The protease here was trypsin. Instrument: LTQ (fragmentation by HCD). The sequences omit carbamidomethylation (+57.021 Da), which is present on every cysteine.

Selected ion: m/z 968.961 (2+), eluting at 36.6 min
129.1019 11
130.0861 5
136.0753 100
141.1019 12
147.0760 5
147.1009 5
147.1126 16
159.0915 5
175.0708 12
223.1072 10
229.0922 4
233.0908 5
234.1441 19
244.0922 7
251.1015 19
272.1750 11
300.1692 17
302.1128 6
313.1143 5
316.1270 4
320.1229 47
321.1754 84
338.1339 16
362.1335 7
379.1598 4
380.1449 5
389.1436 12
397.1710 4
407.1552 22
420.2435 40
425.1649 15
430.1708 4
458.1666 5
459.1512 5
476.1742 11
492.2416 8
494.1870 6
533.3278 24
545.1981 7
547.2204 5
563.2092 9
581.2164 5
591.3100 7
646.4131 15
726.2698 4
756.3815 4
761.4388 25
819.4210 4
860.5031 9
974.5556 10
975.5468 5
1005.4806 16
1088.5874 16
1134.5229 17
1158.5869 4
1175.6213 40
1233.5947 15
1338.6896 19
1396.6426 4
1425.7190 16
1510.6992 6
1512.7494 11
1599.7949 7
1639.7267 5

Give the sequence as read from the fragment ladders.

In neutral form, the 2+ precursor at m/z 968.961 has a mass of 1935.907 Da.

For the y series, read from the C-terminus and start from water plus a proton (19.018):
y1 147.1126: +128.0948 = K
y2 234.1441: +87.0315 = S
y3 321.1754: +87.0313 = S
y4 420.2435: +99.0681 = V
y5 533.3278: +113.0843 = L/I
y6 646.4131: +113.0853 = L/I
y7 761.4388: +115.0257 = D
y8 860.5031: +99.0643 = V
y9 974.5556: +114.0525 = N
y10 1088.5874: +114.0318 = N
y11 1175.6213: +87.0339 = S
y12 1338.6896: +163.0683 = Y
y13 1425.7190: +87.0294 = S
y14 1512.7494: +87.0304 = S
y15 1599.7949: +87.0455 = S
From the last y ion up to MH+: 337.12 = residues left unassigned

With a proton (1.007) as the starting point, the b ladder from the N-terminus reads:
b2 175.0708: +174.0635 = possibly S + S
b3 338.1339: +163.0631 = Y
b4 425.1649: +87.0310 = S

The steps fix <gap 174.0635>YSSSYSNNVDLLVSSK, where a mass stands for residues that they leave open. Any L could be I.

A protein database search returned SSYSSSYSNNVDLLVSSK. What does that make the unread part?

- SS: calculated 174.064, observed 174.0635
The peptide's calculated mass is 1935.906 Da.

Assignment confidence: very high, 99%
Peak annotations: 147.1126 (y1); 234.1441 (y2); 321.1754 (y3); 420.2435 (y4); 533.3278 (y5); 646.4131 (y6); 761.4388 (y7); 860.5031 (y8); 974.5556 (y9); 1088.5874 (y10); 1175.6213 (y11); 1338.6896 (y12); 1425.7190 (y13); 1512.7494 (y14); 1599.7949 (y15); 175.0708 (b2); 338.1339 (b3); 425.1649 (b4); 129.1019 (y1-H2O); 130.0861 (y1-NH3); 1158.5869 (y11-NH3); 320.1229 (b3-H2O); 407.1552 (b4-H2O); 494.1870 (b5-H2O); 581.2164 (b6-H2O); 147.0760 (a2); 397.1710 (a4); 223.1072 (int. SY-CO); 229.0922 (int. NN); 233.0908 (int. SY-H2O); 251.1015 (int. SY); 316.1270 (int. SNN); 136.0753 (imm. Y)